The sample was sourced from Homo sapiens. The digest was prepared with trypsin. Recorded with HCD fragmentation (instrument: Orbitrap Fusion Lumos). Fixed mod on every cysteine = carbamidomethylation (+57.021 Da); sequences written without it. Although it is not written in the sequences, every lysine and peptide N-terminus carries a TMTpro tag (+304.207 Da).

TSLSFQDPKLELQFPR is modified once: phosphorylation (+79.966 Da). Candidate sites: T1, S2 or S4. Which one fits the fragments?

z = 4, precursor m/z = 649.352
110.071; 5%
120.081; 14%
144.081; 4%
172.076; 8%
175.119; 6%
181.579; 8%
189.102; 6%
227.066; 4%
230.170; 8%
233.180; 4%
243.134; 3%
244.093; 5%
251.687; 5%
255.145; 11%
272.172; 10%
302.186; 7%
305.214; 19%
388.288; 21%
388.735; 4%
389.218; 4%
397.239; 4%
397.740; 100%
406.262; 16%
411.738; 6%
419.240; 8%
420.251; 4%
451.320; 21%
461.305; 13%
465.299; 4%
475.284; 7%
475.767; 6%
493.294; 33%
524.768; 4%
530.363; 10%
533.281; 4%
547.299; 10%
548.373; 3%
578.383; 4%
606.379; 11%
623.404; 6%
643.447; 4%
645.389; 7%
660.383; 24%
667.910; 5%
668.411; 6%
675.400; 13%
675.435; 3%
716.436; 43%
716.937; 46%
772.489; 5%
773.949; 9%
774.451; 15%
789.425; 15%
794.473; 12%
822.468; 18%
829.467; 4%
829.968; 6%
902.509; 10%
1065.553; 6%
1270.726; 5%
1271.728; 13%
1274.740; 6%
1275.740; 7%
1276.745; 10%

On the basis of b2 at 493.294 and b3 at 606.379, the site that fits is S4, not S2. ion(s): b1 at 406.262, b2 at 493.294 and b3 at 606.379 | fits: S4 | does not fit: T1. Site = S4; peptide = TSLS(ph)FQDPKLELQFPR.

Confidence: secure, 99%
Explained peaks:
imm(F): 120.08
y1: 175.12
y2-NH3: 255.15
y2: 272.17
cleaved tag: 305.21
internal LQF: 389.22
b1: 406.26
y3: 419.24
a2: 465.30
b2-H2O: 475.28
b2: 493.29
y4: 547.30
a3: 578.38
b3: 606.38
internal PKL: 643.45
internal DPK: 645.39
y5: 660.38
y8²⁺: 667.91
y8²⁺ M+1: 668.41
b4-H3PO4: 675.40
internal KLE: 675.44
y9²⁺: 716.44
y9²⁺ M+1: 716.94
internal PKLE: 772.49
y10²⁺: 773.95
y10²⁺ M+1: 774.45
y6: 789.43
b5-H3PO4: 822.47
y11-NH3²⁺: 829.47
y11-NH3²⁺ M+1: 829.97
y7: 902.51
b7-H3PO4: 1065.55